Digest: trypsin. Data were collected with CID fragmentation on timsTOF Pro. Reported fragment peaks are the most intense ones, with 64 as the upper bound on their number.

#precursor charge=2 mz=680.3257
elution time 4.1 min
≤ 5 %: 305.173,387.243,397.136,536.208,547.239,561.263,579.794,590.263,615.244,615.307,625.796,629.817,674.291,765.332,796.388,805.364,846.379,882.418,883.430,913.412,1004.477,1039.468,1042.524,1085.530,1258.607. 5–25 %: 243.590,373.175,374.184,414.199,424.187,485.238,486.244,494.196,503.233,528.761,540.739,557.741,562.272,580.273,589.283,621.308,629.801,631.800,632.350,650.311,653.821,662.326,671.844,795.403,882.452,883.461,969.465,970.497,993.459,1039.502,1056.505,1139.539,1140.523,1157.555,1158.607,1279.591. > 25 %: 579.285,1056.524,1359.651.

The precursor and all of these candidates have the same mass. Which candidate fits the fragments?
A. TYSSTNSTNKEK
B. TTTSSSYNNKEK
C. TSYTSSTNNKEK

(B)

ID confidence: confident, 99%
Assignments: {"y5": 632.350, "y6 +Y": 795.403, "y7 +S": 882.418, "y8 +S": 969.465, "y8++": 485.238, "y9 +S": 1056.505, "y9++": 528.761, "y10 +T": 1157.555, "y10++": 579.285, "y11 +T": 1258.607, "y11++": 629.801, "y5-NH3": 615.307, "y9-NH3": 1039.468, "y10-H2O": 1139.539, "y10-NH3": 1140.523, "b4-H2O": 373.175, "b6-H2O": 547.239, "precursor": 1359.651}